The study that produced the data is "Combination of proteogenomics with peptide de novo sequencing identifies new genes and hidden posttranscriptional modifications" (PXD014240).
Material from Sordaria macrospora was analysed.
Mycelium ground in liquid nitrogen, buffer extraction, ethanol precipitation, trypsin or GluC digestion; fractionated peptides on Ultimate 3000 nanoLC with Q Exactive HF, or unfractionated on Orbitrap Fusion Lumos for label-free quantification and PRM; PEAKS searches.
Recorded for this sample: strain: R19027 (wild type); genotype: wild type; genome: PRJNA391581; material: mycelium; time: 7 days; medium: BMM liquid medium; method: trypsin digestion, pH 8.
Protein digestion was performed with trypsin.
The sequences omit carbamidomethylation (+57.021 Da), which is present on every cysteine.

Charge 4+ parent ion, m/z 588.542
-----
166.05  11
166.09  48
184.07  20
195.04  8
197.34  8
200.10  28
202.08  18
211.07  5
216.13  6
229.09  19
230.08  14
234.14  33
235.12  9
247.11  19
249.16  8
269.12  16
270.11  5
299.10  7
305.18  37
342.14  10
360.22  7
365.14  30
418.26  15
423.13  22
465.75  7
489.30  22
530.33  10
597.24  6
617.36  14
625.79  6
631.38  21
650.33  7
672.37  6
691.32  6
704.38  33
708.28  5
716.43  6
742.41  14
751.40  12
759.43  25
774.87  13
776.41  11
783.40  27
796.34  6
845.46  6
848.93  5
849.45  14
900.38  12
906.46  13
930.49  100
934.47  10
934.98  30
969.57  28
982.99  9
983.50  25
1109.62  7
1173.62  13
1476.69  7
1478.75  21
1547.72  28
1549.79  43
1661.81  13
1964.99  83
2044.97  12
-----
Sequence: ASNNPGNFANRPHEEVQAIASK (prob. 0.99)
Mods: none
Matched intensity: 29%
Bond coverage: 12 of 21
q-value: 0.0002
From protein: Conidiation-specific protein 10 (SMACR_03018, A0A8S8ZJL9)
Taxon: Sordaria macrospora
Measured neutral mass: 2350.139 Da
Specificity: one end was not made by the enzyme
Residues whose order the peaks leave open: A1-N4, G6-N7, N10-E14, S21-K22
Assigned peaks:
216.13: y2-H2O+
234.14: y2+
269.12: int. NPG
305.18: y3+
418.26: y4+
489.30: y5+
617.36: y6+
716.43: y7+
845.46: y8+
848.93: y15++
934.47: y17++
982.99: y18++
1478.75: y13+
1549.79: y14+
1964.99: y18+